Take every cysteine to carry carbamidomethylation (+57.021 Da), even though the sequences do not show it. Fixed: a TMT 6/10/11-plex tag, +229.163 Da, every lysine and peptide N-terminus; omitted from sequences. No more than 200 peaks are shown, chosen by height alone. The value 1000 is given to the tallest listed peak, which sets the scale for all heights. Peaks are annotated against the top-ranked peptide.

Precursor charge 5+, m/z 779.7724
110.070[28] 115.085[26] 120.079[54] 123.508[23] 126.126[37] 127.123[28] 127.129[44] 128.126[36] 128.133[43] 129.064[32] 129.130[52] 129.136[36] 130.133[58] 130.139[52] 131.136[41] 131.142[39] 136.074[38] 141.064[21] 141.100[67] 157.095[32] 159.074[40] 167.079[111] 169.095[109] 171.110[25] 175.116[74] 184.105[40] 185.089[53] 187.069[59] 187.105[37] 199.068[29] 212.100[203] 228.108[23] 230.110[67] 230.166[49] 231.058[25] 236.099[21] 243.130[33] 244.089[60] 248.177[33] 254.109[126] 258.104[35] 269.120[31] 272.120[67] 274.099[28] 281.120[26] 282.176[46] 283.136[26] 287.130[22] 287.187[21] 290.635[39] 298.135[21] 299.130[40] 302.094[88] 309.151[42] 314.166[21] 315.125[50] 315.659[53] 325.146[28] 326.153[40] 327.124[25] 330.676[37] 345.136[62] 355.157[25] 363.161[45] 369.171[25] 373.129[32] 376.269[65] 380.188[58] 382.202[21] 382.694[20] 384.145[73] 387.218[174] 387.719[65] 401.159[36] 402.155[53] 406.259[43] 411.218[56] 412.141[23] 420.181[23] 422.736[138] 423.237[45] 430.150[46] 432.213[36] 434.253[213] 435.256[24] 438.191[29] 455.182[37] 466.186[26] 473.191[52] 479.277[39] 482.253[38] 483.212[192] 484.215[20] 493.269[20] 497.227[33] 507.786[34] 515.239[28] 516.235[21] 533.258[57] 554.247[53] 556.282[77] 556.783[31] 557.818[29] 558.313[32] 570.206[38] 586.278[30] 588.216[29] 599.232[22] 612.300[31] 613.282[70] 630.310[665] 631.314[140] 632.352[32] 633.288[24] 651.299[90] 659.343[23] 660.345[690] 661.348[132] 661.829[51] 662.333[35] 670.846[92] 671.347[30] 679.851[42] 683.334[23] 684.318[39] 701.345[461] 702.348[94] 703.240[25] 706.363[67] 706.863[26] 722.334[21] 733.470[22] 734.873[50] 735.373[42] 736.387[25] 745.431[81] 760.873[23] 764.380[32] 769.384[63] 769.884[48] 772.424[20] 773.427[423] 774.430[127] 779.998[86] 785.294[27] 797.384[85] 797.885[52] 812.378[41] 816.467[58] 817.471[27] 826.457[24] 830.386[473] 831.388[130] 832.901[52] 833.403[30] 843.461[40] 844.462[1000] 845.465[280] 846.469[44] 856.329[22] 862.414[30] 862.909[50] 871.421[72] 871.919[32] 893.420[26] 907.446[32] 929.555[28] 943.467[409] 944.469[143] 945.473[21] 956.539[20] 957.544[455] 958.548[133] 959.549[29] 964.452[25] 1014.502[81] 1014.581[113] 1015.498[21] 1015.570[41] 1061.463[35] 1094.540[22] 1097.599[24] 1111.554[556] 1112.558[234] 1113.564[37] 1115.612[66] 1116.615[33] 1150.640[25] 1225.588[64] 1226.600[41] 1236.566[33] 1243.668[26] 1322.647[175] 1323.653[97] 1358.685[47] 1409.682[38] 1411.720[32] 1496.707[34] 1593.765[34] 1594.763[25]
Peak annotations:
y1: 175.116
y3: 432.213
y4: 533.258
y5: 630.310
y5^2: 315.659
y6: 701.345
y7: 830.386
y8: 943.467
y9: 1014.502
y10: 1111.554
y10^2: 556.282
y11: 1225.588
y12: 1322.647
y12^2: 661.829
y13: 1409.682
y14: 1496.707
y15: 1593.765
y15^2: 797.384
y16^2: 832.901
b1: 287.187
b2: 434.253
b4: 660.345
b5: 773.427
b6: 844.462
b7: 957.544
b9: 1115.612
b10: 1243.668
b11: 1358.685
y2-NH3: 287.130
y4-NH3: 516.235
y5-H2O: 612.300
y5-NH3: 613.282
y6-H2O: 683.334
y6-NH3: 684.318
y7-H2O: 812.378
b6-H2O: 826.457
b9-H2O: 1097.599
b12-H2O: 1411.720
a2: 406.259
a4: 632.352
a5: 745.431
a6: 816.467
a7: 929.555
int. AG: 129.064
int. GT-H2O: 141.064
int. AP-CO: 141.100
int. PS-CO: 157.095
int. GT: 159.074
int. PS-H2O: 167.079
int. AP: 169.095
int. LG: 171.110
int. PN-CO: 184.105
int. PS: 185.089
int. DA: 187.069
int. PN: 212.100
int. TQ: 230.110
int. DD: 231.058
int. EL: 243.130
int. QD: 244.089
int. PSS-H2O: 254.109
int. QE: 258.104
int. PSS: 272.120
int. GSE: 274.099
int. SPN-H2O: 281.120
int. PAL: 282.176
int. NPA: 283.136
int. EAP: 298.135
int. SPN: 299.130
int. ADD: 302.094
int. PNP: 309.151
int. ELA: 314.166
int. QDA: 315.125
int. TQD-H2O: 327.124
int. TQD: 345.136
int. PSSP: 369.171
int. AADD: 373.129
int. PNPA: 380.188
int. ADDV: 401.159
int. GTQD: 402.155
int. PELA: 411.218
int. PALEA: 482.253
int. PSSPN: 483.212
int. PNPAL: 493.269
imm(F): 120.079
tag ion: 230.166
reporter ion: 126.126
reporter ion: 127.123
reporter ion: 127.129
reporter ion: 128.126
reporter ion: 128.133
reporter ion: 129.130
reporter ion: 129.136
reporter ion: 130.133
reporter ion: 130.139
reporter ion: 131.136
reporter ion: 131.142
b2 13C: 435.256
int. PSSPN 13C: 484.215
y10^2 13C: 556.783
y5 13C: 631.314
b4 13C: 661.348
y12^2 13C: 662.333
y6 13C: 702.348
b5 13C: 774.430
y15^2 13C: 797.885
a6 13C: 817.471
y7 13C: 831.388
y16^2 13C: 833.403
b6 13C: 845.465
b6 13C2: 846.469
y8 13C: 944.469
y8 13C2: 945.473
b7 13C: 958.548
b7 13C2: 959.549
y9 13C: 1015.498
y10 13C: 1112.558
y10 13C2: 1113.564
b9 13C: 1116.615
y11 13C: 1226.600
y12 13C: 1323.653
y15 13C: 1594.763
Candidate: GFPELALGTQDAGSEGAADDVAPSSPNPALEAPTQER [almost certain]
Modifications: only the fixed ones | Formula: C163[13C]4H261N44[15N]O62 | Calculated monoisotopic mass: 3893.8758 Da | Intensity explained: 79% | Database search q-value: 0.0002

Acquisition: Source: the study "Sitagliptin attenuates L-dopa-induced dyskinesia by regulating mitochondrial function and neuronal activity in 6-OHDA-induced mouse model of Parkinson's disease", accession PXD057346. The biological source of the sample is Mus musculus. Sample details: run type: fraction series; material: striatum; mixed conditions: vehicle + L-dopa and sitagliptin + L-dopa; fraction: fraction 07. Enzyme used for proteolysis: trypsin. Instrument: Orbitrap Exploris 240, HCD.